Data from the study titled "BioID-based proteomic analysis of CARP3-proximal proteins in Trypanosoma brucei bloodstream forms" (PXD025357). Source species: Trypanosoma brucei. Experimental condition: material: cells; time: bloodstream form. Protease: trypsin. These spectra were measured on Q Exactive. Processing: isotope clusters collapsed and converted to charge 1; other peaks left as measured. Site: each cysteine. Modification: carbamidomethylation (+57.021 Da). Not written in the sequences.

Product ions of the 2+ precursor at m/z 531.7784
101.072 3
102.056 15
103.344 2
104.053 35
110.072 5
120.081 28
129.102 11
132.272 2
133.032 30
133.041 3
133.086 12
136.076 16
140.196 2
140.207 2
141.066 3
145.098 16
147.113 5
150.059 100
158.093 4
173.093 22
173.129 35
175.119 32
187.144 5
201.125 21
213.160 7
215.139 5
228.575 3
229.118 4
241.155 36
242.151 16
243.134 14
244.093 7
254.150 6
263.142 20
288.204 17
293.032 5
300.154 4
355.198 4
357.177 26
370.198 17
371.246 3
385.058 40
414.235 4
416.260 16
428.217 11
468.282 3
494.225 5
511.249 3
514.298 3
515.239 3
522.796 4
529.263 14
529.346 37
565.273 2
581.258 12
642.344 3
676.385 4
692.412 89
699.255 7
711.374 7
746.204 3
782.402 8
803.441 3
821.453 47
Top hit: TALQDLASLM, 0.99
Cleavages seen: 6 of 9
From protein: MORN repeat (Tb03.26J7.480, Q580L5)
Position in protein: 907-916
Protein's organism: Trypanosoma brucei
Observed mass: 1061.542 Da
Annotated peaks:
Q immonium	101.072
M immonium	104.053
a2	145.098
y1	150.059
b2	173.093
y2	263.142
int. DLA	300.154
int. LQD	357.177
b4	414.235
int. ALQD	428.217
b5-H2O	511.249
b5	529.263
b6	642.344
b8-H2O	782.402